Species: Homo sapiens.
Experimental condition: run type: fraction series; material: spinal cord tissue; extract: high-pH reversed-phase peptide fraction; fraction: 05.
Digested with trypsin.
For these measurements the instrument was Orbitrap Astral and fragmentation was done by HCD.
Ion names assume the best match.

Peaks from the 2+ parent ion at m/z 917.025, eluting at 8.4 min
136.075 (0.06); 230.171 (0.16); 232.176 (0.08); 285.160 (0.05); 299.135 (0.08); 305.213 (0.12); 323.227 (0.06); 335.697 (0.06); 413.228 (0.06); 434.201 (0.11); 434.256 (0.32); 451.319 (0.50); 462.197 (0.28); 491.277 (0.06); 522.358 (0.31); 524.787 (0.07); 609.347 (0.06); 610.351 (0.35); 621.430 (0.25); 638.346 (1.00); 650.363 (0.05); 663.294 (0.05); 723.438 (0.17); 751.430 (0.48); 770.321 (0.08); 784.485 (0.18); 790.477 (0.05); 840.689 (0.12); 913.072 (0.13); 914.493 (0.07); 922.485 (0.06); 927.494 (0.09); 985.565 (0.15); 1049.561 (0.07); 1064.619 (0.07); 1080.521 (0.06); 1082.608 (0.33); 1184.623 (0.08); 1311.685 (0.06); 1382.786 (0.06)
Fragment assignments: [(451.319, "y1"), (522.358, "y2"), (621.430, "y3"), (784.485, "y4"), (985.565, "y6"), (1082.608, "y7"), (434.256, "b1"), (491.277, "b2"), (638.346, "b3"), (751.430, "b4"), (1049.561, "b7"), (1311.685, "b9"), (1064.619, "y7-H2O"), (1382.786, "y10-NH3"), (610.351, "a3"), (723.438, "a4"), (299.135, "internal PSN"), (462.197, "internal PSNY"), (136.075, "immonium Y"), (305.213, "whole tag")]
Likeliest peptide: [TMTpro]-EGFIPSNYVAK[TMTpro] (prob. 0.99)
Elemental formula: C73[13C]14H135N15[15N]4O23; Calculated monoisotopic mass: 1832.0329 Da; Backbone bonds with an ion: 9 of 10; Source protein: Tyrosine-protein kinase Lyn (LYN, P07948); Organism: Homo sapiens; Precursor neutral mass: 1832.035 Da; Order taken from the database: S6-N7